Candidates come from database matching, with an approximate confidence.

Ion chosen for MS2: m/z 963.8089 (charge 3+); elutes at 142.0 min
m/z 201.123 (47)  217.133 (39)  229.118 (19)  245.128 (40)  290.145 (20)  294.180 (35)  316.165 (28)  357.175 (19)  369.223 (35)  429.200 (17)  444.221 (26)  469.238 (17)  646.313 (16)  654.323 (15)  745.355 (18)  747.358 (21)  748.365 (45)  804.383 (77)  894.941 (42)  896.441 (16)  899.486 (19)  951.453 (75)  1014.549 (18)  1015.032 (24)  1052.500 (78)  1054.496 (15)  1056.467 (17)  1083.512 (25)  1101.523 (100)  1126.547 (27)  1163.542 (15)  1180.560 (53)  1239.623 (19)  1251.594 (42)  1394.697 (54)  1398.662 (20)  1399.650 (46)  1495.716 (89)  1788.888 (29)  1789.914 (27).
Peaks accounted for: 201.123 -> a2 | 217.133 -> int. PF-CO | 229.118 -> b2 | 245.128 -> int. PF | 290.145 -> y2 | 294.180 -> int. PPV | 316.165 -> int. PFA | 357.175 -> b3 | 444.221 -> int. PFAQ | 646.313 -> y5 | 747.358 -> y6 | 748.365 -> y13²⁺ | 804.383 -> y7 | 894.941 -> y16²⁺ | 951.453 -> y8 | 1052.500 -> y9 | 1083.512 -> b10-H2O | 1101.523 -> b10 | 1163.542 -> y10-NH3 | 1180.560 -> y10 | 1251.594 -> y11 | 1394.697 -> b13 | 1398.662 -> y12 | 1495.716 -> y13 | 1788.888 -> y16
Assignment: DLQGMEGEKLPPVPFAQTFGTNLEDR - 0.99
Molecular formula: C127H197N33O42S; Theoretical neutral mass: 2888.4015 Da; Share of listed intensity explained: 76%; Bonds covered: 13 of 25; Species: Mus musculus; Measured neutral mass: 2888.405 Da

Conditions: Taxonomy: Mus musculus. The sample: material: whole brain; genotype: microglia-specific Grb2 knockout (Cx3cr1-Cre Grb2 fl/fl); health: hydrocephalus. Proteolytic enzyme: trypsin. The instrument was Q Exactive Plus, and the fragmentation method was HCD.